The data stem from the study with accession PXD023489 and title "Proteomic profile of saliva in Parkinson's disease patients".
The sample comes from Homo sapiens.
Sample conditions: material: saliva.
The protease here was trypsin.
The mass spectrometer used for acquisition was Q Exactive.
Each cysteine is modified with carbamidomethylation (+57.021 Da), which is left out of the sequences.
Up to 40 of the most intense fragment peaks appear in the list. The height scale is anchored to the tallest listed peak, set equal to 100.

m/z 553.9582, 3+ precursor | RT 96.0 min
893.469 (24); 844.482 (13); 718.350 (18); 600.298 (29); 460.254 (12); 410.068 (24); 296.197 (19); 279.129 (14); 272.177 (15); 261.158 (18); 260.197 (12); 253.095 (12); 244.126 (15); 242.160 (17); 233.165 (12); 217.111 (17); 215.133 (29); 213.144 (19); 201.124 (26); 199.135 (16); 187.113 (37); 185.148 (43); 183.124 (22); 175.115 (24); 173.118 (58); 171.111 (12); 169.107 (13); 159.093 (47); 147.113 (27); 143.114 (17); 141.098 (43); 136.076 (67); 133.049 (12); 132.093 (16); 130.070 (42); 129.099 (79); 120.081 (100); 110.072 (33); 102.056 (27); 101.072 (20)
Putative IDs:
1) VTLFPPSSEELQANK, probability 0.85
Elemental formula: C74H118N18O25 | Theoretical neutral mass: 1658.8516 Da | Mass error: +0.7 ppm | Matched intensity: 27% | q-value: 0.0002 | Observed mass: 1658.853 Da | Order not shown by the fragments: V1-T2, L3-F4, P5-L11, Q12-A13
Ion assignments: 120.081 = immonium F, 600.298 = y11^2, 147.113 = y1, 102.056 = immonium E, 201.124 = b2, 101.072 = immonium Q, 296.197 = b3-18, 261.158 = y2, 244.126 = y2-17, 460.254 = y4